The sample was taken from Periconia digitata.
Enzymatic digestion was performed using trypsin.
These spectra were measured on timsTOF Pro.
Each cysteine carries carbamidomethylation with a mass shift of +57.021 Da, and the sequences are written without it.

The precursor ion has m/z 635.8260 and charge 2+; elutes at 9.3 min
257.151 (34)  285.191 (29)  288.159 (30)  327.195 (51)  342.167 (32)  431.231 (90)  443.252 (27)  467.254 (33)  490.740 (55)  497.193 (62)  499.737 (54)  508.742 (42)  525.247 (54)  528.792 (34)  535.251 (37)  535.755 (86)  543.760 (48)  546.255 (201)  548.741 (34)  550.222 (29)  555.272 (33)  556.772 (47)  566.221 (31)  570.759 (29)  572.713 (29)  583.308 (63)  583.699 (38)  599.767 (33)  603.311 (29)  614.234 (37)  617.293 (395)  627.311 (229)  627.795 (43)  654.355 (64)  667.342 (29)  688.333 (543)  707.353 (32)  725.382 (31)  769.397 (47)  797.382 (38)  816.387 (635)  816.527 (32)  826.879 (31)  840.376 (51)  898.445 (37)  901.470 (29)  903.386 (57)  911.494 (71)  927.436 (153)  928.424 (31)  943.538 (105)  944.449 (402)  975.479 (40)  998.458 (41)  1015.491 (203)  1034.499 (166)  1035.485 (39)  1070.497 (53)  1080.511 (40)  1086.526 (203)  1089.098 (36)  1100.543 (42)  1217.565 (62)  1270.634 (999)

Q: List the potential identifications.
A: ALAAQQAADQQR (0.99)

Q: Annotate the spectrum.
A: 1270.634 -> parent | 816.387 -> y7 | 688.333 -> y6 | 944.449 -> y8 | 617.293 -> y5 | 627.311 -> parent-17^2 | 1015.491 -> y9 | 1086.526 -> y10 | 546.255 -> y4 | 927.436 -> y8-17 | 431.231 -> y3 | 654.355 -> b7 | 583.308 -> b6 | 499.737 -> y9-17^2 | 327.195 -> b4 | 543.760 -> y10^2 | 998.458 -> y9-17 | 535.251 -> y10-17^2 | 725.382 -> b8